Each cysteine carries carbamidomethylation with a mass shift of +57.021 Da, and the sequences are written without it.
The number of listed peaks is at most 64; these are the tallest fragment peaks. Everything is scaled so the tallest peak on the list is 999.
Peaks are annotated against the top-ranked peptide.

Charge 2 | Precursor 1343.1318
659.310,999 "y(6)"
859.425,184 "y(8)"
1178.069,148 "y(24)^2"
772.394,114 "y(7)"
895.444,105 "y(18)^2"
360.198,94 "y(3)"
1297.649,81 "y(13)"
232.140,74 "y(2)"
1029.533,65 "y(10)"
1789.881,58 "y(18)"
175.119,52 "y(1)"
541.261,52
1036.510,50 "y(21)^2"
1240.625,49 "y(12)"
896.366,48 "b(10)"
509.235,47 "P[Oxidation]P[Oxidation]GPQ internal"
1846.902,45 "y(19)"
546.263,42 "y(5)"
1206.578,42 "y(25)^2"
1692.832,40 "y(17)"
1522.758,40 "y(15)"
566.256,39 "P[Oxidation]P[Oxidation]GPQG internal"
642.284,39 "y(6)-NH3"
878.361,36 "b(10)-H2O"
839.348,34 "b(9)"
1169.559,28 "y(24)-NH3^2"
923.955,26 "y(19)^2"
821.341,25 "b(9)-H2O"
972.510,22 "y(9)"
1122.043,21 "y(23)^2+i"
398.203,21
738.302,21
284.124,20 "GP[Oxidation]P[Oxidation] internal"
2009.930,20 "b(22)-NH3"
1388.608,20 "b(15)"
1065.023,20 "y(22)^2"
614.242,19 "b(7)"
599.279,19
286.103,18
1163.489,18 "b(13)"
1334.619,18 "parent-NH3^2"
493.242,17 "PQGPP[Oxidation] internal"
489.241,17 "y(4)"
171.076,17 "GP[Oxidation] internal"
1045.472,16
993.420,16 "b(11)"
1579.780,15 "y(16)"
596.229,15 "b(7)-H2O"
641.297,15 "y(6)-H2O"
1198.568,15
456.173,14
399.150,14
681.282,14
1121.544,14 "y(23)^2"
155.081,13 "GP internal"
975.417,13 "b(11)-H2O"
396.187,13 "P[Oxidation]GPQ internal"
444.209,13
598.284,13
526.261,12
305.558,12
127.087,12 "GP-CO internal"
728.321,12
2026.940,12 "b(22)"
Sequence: GDTGP[Oxidation]P[Oxidation]GPQGPP[Oxidation]GPQGPNGLSIP[Oxidation]GEQGR
Probability: 90%
Molecular formula: C111H173N35O43; Calculated mass: 2684.2427 Da; Mass error: +2.4 ppm; Cleavages seen: 22 of 27; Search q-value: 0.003; Protein's organism: Mus musculus; Stretches of unproven order: G1-T3, P8-Q9, P14-Q15, P17-N18

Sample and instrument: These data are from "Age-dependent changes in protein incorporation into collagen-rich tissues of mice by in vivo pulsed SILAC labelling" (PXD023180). The sample is from Mus musculus. The sample: treatment: pulsed SILAC heavy lysine diet. Enzymatic digestion was performed using trypsin. The fragments were produced by HCD.